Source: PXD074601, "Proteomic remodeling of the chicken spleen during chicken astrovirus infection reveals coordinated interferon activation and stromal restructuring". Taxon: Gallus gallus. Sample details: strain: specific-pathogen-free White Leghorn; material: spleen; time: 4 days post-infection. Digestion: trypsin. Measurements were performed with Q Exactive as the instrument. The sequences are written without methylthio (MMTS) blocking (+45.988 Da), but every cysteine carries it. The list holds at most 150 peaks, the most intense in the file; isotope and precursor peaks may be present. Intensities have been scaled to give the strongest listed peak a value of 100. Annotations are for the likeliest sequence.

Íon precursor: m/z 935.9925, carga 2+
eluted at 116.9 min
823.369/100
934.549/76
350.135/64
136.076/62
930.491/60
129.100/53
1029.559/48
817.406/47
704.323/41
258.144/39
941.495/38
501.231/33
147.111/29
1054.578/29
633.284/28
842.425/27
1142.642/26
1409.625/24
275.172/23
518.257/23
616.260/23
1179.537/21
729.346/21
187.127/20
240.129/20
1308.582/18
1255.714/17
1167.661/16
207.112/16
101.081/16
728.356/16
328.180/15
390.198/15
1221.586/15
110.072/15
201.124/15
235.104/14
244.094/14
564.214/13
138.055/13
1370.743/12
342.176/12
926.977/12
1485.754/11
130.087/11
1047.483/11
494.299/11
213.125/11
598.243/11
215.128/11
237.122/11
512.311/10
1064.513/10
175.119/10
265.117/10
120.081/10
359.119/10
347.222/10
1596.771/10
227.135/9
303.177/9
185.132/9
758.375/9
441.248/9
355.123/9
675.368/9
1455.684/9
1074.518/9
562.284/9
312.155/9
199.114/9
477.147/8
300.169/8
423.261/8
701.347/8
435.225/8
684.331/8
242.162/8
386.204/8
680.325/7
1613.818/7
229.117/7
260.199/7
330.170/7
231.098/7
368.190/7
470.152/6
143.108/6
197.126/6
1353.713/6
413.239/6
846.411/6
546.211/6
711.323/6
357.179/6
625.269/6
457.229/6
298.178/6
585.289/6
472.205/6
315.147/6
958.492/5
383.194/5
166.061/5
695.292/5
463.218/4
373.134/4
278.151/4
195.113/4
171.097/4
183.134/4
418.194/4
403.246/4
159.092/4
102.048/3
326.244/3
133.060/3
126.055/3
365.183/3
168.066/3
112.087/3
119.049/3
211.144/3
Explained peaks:
130.09 → y1-NH3
147.11 → y1
201.12 → internal DL-CO
229.12 → internal DL
244.09 → internal QD
258.14 → b2
275.17 → y2
326.24 → internal LLV
355.12 → internal EQD-H2O
359.12 → internal QDD
368.19 → b3-H2O
373.13 → internal EQD
386.20 → b3
390.20 → y3
413.24 → internal LLAD
457.23 → internal DDLL
472.21 → internal QDDL
501.23 → b4
518.26 → y4
598.24 → b5-H2O
616.26 → b5
633.28 → y5
701.35 → a6
704.32 → y6
711.32 → b6-H2O
729.35 → b6
817.41 → y7
842.43 → b7
926.98 → precursor-H2O^2
930.49 → y8
941.50 → b8
1029.56 → y9
1054.58 → b9
1142.64 → y10
1167.66 → b10
1255.71 → y11
1353.71 → b12
1370.74 → y12
Matches:
1. KEQDDLLVLLADQDQK - 99%
Modifications: none | Elemental formula: C80H135N21O30 | Explained intensity: 41% | Bond coverage: 14 of 15 | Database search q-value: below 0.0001 | Stretches of unproven order: K1-E2
Looks chimeric with: YADLTEDQLPTCESLK (2+, m/z 936.42): y2 260.20, b3 350.14, b4 463.22, y5 625.27, y7 823.37, y9 1064.51, y10 1179.54, y11 1308.58, y12 1409.63